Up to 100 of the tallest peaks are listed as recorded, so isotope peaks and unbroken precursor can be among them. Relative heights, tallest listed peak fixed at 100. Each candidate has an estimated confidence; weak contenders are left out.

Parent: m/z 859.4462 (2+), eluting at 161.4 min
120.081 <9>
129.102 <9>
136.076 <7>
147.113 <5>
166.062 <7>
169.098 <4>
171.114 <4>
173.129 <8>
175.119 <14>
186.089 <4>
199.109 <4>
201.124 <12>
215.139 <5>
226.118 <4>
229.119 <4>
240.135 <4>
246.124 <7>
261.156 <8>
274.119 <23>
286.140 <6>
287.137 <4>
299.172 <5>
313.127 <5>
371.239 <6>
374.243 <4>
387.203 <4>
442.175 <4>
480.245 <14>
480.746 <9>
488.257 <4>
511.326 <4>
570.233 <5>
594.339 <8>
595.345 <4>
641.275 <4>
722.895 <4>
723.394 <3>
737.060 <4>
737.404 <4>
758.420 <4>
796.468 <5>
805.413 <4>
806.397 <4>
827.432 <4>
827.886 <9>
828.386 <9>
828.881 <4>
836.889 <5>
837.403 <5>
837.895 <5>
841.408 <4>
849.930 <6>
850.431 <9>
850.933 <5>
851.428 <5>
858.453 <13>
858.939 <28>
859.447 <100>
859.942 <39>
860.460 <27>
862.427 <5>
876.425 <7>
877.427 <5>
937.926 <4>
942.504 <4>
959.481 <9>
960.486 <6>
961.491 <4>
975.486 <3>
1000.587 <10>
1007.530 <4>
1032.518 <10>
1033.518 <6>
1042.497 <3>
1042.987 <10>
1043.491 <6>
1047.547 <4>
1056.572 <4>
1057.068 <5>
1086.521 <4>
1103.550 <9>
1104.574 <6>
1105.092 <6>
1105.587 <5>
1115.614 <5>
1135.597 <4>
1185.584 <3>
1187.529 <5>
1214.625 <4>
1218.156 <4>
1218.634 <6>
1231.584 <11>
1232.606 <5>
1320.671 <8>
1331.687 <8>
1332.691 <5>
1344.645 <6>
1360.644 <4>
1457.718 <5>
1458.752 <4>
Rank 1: SWITDN(deam)ERVEILNK
Estimated probability: 99%
PTMs: deamidation on N6
Formula: C75H120N20O26
Precursor error: +5.6 ppm
Matched intensity: 36%
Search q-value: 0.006
Annotation: 129.102 y1-H2O | 147.113 y1 | 246.124 a2 | 261.156 y2 | 274.119 b2 | 374.243 y3 | 387.203 b3 | 488.257 b4 | 722.895 y12(2+) | 723.394 y12(2+) iso1 | 850.431 prec-H2O(2+) | 850.933 prec-H2O(2+) iso1 | 851.428 prec-H2O(2+) iso2 | 859.447 prec(2+) | 859.942 prec(2+) iso1 | 1000.587 y8 | 1115.614 y9 | 1231.584 b10 | 1331.687 y11 | 1332.691 y11 iso1 | 1344.645 b11 | 1457.718 b12

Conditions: Peptides were produced with trypsin as the protease. Peptides were fragmented with HCD and the spectra were recorded on Q Exactive.